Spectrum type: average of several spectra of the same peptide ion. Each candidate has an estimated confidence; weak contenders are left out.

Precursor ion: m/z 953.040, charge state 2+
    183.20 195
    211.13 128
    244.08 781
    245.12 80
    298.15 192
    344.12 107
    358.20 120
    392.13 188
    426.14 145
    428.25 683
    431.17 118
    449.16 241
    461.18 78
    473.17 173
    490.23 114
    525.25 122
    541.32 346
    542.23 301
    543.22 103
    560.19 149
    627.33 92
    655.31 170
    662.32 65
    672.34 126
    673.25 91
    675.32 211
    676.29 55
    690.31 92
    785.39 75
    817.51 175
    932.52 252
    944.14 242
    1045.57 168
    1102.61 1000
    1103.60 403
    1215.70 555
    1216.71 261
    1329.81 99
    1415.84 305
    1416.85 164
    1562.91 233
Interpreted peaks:
- 428.25: y4
- 541.32: y5
- 817.51: y7
- 932.52: y8
- 1045.57: y9
- 1102.61: y10
- 1215.70: y11
- 1415.84: y13
- 1562.91: y14
- 244.08: b2
- 490.23: b4
- 690.31: b6
- 473.17: b4-NH3
- 560.19: b5-NH3
- 672.34: b6-H2O
- 785.39: b7-H2O
- 662.32: a6
- 944.14: precursor-H2O 2+
- 1103.60: y10 M+1
- 1216.71: y11 M+1
- 1416.85: y13 M+1
Best hit: QDVFSLLGIDYIIAPLK, probability 0.99
Theoretical neutral mass: 1904.0659 Da
Explained intensity: 69%
Residues the ladder does not order: Q1-D2, S5-L6, Y11-I12, A14-K17

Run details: Sample: Zea mays. Dissociation method: HCD. Fragment m/z values are accurate only to about 0.5.